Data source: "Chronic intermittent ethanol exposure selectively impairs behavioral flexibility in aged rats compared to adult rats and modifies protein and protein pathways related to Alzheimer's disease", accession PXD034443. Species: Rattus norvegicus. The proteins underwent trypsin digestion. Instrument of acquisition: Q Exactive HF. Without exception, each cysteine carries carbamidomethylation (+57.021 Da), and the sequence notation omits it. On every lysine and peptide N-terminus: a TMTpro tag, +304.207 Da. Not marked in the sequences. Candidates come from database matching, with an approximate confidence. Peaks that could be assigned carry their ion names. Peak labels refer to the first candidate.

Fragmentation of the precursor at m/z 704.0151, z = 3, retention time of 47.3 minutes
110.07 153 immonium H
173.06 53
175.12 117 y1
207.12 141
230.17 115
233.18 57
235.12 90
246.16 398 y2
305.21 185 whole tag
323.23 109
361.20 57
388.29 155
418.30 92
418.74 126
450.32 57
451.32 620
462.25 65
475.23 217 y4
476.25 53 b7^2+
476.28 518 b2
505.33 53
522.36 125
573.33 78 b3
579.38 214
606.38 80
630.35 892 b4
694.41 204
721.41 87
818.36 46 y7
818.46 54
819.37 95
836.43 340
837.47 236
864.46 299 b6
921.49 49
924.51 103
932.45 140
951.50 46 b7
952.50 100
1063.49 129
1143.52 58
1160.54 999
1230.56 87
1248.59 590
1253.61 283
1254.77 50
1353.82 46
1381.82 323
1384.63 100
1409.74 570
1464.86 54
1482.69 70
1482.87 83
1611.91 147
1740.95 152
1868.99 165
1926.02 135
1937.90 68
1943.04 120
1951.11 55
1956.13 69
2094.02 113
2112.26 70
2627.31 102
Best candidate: GNPGPHSPMLDLDNDAR (firm, 99%)
Mods: only the fixed ones; Monoisotopic mass: 2109.0234 Da; Precursor error: +0.0 ppm; Intensity explained: 27%; Cleavages seen: 9 of 16; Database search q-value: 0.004; Protein match: Exocyst complex component 2 (Exoc2, O54921); Protein positions: 398-414; Organism: Rattus norvegicus; Order not shown by the fragments: G1-N2, P5-H6, P8-L10, D11-D13, N14-D15